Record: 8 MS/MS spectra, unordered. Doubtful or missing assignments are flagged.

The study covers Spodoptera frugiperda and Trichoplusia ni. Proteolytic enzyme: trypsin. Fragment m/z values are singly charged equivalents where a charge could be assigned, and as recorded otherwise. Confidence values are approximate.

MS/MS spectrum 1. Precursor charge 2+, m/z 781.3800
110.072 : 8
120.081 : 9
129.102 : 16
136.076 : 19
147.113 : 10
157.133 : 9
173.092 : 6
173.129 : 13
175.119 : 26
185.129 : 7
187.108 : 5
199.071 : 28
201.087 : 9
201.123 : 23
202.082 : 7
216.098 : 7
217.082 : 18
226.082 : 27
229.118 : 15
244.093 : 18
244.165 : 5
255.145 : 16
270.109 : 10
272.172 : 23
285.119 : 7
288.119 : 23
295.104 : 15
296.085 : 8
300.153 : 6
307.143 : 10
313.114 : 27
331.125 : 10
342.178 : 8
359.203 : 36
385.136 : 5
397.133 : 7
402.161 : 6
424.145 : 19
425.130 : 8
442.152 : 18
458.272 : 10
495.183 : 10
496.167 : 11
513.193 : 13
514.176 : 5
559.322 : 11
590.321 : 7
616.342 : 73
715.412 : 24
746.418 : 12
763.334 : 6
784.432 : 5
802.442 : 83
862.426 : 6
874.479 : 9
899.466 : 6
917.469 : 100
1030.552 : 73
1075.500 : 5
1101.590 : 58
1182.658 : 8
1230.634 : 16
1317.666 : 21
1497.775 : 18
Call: ENSEALDSVGTVSPR at M+1
ID confidence: confident
Other candidates: none in contention
Elemental formula: C63H105N19O27
Backbone bonds with an ion: 13 of 14
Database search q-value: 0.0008
Ions assigned: 157.133 [int(AL-CO)], 173.092 [int(EA-CO)], 173.129 [int(TV-CO)], 175.119 [y1], 185.129 [int(AL)], 187.108 [int(SV)], 199.071 [int(SE-H2O)], 201.087 [int(EA)], 201.123 [int(TV)], 202.082 [int(NS)], 216.098 [a2], 217.082 [int(SE)], 226.082 [b2-H2O], 229.118 [int(LD)], 244.093 [b2], 255.145 [y2-NH3], 270.109 [int(SEA-H2O)], 272.172 [y2], 288.119 [int(SEA)], 313.114 [b3-H2O], 331.125 [b3], 342.178 [y3-NH3], 359.203 [y3], 402.161 [int(NSEA)], 442.152 [b4-H2O], 458.272 [y4], 513.193 [b5-H2O], 514.176 [b5-NH3], 559.322 [y5], 616.342 [y6], 715.412 [y7], 784.432 [y8-H2O], 802.442 [y8], 899.466 [y9-H2O], 917.469 [y9], 1030.552 [y10], 1101.590 [y11], 1230.634 [y12], 1317.666 [y13]

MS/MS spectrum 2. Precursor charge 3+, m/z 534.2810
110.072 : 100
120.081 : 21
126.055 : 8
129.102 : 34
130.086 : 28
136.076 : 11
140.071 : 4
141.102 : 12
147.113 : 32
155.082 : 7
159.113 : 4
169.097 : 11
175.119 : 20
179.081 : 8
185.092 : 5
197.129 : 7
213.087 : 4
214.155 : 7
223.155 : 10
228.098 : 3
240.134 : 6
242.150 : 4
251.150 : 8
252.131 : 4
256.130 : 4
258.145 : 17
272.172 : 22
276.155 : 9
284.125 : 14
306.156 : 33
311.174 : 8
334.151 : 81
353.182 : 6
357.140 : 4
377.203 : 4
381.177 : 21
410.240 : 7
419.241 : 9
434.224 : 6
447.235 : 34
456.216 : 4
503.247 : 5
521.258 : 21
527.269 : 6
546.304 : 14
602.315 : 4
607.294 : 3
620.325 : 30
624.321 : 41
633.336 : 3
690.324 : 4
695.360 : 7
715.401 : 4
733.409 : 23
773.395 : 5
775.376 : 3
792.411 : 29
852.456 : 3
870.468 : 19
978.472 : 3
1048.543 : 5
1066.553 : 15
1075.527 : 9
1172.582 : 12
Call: QLSVPPGEPAPSQHR at M+1
ID confidence: confident
Other candidates: none in contention
Elemental formula: C69H110N22O22
Backbone bonds with an ion: 9 of 14
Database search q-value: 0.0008
Ions assigned: 110.072 [imm H], 175.119 [y1], 214.155 [a2], 242.150 [b2], 256.130 [int(APS)], 284.125 [int(PGE)], 311.174 [b3-H2O], 353.182 [int(PAPS)], 381.177 [int(PPGE)], 410.240 [b4-H2O], 527.269 [y4], 607.294 [y5-NH3], 624.321 [y5], 695.360 [y6], 792.411 [y7], 978.472 [y9], 1075.527 [y10], 1172.582 [y11]

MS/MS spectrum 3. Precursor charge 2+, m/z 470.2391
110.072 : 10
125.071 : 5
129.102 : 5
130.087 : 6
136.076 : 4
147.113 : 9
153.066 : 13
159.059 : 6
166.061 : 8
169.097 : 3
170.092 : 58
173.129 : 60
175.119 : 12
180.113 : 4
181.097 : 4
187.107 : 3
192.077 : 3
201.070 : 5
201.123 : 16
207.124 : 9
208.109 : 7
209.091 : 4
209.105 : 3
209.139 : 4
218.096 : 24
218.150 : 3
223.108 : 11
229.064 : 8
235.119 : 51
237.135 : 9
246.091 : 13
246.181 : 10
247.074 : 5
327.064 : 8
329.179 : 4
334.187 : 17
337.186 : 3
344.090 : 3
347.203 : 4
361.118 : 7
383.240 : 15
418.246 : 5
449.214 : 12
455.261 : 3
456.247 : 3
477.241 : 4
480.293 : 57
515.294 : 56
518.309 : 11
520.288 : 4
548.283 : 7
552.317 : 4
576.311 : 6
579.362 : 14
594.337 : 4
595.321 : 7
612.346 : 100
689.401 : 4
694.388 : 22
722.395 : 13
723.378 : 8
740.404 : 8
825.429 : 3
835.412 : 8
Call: NMDVPHVK
ID confidence: confident
Other candidates: none in contention
Elemental formula: C40H66N12O12S
Backbone bonds with an ion: 7 of 7
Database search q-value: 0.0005
Cleavage: one end was not made by the enzyme
Ions assigned: 110.072 [imm H], 129.102 [y1-H2O], 130.087 [y1-NH3], 147.113 [y1], 218.096 [a2], 229.064 [b2-NH3], 246.091 [b2], 246.181 [y2], 334.187 [int(VPH)], 344.090 [b3-NH3], 361.118 [b3], 383.240 [y3], 449.214 [int(DVPH)], 480.293 [y4], 579.362 [y5], 694.388 [y6], 825.429 [y7]

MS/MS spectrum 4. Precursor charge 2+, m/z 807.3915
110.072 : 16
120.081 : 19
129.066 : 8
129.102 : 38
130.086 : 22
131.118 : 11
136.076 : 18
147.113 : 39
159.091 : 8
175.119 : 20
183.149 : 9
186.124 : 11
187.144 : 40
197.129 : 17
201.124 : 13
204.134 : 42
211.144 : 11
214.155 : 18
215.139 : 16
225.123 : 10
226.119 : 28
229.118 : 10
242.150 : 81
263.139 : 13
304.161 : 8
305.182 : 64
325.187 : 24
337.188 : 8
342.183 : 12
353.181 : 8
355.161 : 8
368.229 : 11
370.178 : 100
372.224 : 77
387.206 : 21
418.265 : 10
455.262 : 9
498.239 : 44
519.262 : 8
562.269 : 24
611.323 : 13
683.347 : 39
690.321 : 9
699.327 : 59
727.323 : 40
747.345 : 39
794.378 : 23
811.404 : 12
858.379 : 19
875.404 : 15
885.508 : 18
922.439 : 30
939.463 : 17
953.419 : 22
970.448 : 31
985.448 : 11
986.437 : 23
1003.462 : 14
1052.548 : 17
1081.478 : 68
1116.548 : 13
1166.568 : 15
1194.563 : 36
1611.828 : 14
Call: C(+39.99)LLQIQQGGNM(+15.99)PQK
ID confidence: leaning
Other candidates: none in contention
Ions assigned: 129.102 [y1-H2O], 130.086 [y1-NH3], 147.113 [y1], 342.183 [a3], 370.178 [b3], 372.224 [y3], 455.262 [y4-CH4SO], 498.239 [b4], 519.262 [y4], 611.323 [b5], 683.347 [y7-CH4SO], 690.321 [y6], 747.345 [y7], 811.404 [y8-CH4SO], 858.379 [y8-NH3], 875.404 [y8], 939.463 [y9-CH4SO], 986.437 [y9-NH3], 1003.462 [y9], 1052.548 [y10-CH4SO], 1116.548 [y10]

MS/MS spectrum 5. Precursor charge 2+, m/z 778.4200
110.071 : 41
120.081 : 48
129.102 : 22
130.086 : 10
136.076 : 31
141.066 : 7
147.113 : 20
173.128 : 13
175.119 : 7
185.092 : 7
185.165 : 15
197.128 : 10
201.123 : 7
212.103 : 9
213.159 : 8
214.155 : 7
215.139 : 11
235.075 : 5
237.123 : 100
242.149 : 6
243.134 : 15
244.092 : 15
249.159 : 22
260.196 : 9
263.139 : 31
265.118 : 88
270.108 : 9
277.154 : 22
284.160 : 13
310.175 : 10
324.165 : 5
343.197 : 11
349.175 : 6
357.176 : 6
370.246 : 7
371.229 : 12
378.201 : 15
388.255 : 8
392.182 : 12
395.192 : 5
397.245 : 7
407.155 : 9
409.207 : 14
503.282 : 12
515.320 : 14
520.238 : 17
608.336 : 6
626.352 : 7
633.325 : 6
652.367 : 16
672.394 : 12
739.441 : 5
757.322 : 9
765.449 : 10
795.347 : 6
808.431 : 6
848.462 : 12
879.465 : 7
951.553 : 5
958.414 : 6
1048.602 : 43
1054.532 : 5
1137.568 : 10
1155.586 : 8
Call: TYLEPSVITQLYK at M+1
ID confidence: fairly confident
Other candidates: none in contention
Elemental formula: C73H115N15O22
Backbone bonds with an ion: 8 of 12
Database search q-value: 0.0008
Ions assigned: 129.102 [y1-H2O], 130.086 [y1-NH3], 136.076 [imm Y], 147.113 [y1], 237.123 [a2], 265.118 [b2], 284.160 [int(PSV)], 310.175 [y2], 343.197 [int(ITQ)], 378.201 [b3], 397.245 [int(PSVI)], 626.352 [int(PSVITQ)], 652.367 [y5], 765.449 [y6], 951.553 [y8], 1048.602 [y9]

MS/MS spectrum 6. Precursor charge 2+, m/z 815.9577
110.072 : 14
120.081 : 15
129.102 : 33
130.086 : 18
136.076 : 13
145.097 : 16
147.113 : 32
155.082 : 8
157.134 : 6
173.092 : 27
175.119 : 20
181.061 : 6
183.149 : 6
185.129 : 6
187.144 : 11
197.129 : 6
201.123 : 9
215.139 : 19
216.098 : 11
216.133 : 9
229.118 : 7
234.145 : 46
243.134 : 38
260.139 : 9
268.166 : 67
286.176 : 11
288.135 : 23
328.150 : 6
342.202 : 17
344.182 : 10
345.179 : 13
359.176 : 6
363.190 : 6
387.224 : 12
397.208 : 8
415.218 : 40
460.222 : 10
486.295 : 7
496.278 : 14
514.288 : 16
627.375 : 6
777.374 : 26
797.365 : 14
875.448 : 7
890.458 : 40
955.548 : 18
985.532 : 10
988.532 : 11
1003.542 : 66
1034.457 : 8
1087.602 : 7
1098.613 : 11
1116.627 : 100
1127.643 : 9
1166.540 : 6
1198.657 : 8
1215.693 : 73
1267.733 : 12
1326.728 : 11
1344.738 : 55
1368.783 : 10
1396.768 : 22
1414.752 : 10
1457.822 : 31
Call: ATLEVILLREEESK at M+1
ID confidence: confident
Other candidates: none in contention
Elemental formula: C71H124N18O25
Backbone bonds with an ion: 10 of 13
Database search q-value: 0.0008
Ions assigned: 129.102 [y1-H2O], 130.086 [y1-NH3], 145.097 [a2], 147.113 [y1], 155.082 [b2-H2O], 173.092 [b2], 187.144 [int(TL-CO)], 197.129 [int(TL-H2O)], 201.123 [int(EV-CO)], 215.139 [int(TL)], 216.133 [y2-H2O], 229.118 [int(EV)], 234.145 [y2], 243.134 [int(LE)], 268.166 [b3-H2O], 286.176 [b3], 342.202 [int(LEV)], 344.182 [int(TLE)], 345.179 [y3-H2O], 363.190 [y3], 387.224 [a4], 397.208 [b4-H2O], 415.218 [b4], 486.295 [a5], 496.278 [b5-H2O], 514.288 [b5], 627.375 [b6], 777.374 [y6], 890.458 [y7], 985.532 [y8-H2O], 1003.542 [y8], 1098.613 [y9-H2O], 1116.627 [y9], 1215.693 [y10], 1267.733 [b11], 1326.728 [y11-H2O], 1344.738 [y11], 1368.783 [a12], 1396.768 [b12], 1457.822 [y12]

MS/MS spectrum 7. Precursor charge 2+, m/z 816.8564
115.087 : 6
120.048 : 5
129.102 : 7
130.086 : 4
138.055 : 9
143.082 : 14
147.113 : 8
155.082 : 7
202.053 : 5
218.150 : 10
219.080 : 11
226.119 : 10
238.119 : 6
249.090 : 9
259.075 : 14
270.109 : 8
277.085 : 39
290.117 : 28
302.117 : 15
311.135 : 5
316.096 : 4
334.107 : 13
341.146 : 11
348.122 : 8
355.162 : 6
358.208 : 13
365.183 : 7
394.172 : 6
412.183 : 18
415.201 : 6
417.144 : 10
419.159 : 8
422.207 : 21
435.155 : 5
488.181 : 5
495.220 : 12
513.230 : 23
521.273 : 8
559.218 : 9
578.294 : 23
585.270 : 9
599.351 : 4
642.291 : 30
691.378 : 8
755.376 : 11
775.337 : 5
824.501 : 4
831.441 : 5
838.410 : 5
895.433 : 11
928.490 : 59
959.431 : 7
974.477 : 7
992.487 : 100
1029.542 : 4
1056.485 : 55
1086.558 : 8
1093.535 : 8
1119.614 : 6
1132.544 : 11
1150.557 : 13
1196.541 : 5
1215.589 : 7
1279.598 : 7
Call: AAM(+15.99)EGTPGM(+31.99)IGYGMAK
ID confidence: doubtful
Other candidates: AAM(+15.99)EGTPGMIGYGM(+31.99)AK - doubtful
The site of the modification is ambiguous.
Ions assigned, assuming the first: 115.087 [a2], 129.102 [y1-H2O], 130.086 [y1-NH3], 143.082 [b2], 147.113 [y1], 218.150 [y2], 226.119 [b3-CH4SO], 290.117 [b3], 355.162 [b4-CH4SO], 412.183 [b5-CH4SO], 419.159 [b4], 513.230 [b6-CH4SO], 559.218 [b6-H2O], 959.431 [y9], 1056.485 [y10], 1196.541 [y12-H2O]

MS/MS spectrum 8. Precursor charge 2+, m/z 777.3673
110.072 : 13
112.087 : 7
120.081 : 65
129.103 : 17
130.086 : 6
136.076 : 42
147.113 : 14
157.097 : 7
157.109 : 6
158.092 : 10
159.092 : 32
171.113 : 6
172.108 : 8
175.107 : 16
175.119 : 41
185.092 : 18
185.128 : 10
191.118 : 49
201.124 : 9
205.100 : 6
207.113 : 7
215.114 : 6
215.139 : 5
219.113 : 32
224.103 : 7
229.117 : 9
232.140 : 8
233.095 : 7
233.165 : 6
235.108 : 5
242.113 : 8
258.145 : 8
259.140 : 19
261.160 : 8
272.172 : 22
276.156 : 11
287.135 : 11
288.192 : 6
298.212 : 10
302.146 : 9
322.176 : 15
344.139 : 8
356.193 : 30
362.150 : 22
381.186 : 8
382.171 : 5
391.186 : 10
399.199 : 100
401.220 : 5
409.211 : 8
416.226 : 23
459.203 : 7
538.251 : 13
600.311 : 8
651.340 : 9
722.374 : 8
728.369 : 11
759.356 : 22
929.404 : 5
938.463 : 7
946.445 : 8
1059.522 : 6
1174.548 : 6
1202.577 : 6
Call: AFMTYSQALFDEK at M+3
ID confidence: fairly confident
Other candidates: none in contention
Elemental formula: C71H103N15O22S
Backbone bonds with an ion: 7 of 12
Ions assigned: 120.081 [imm F], 129.103 [y1-H2O], 130.086 [y1-NH3], 136.076 [imm Y], 147.113 [y1], 191.118 [a2], 219.113 [b2], 258.145 [y2-H2O], 276.156 [y2], 287.135 [int(SQA)], 391.186 [y3], 538.251 [y4], 651.340 [y5], 722.374 [y6]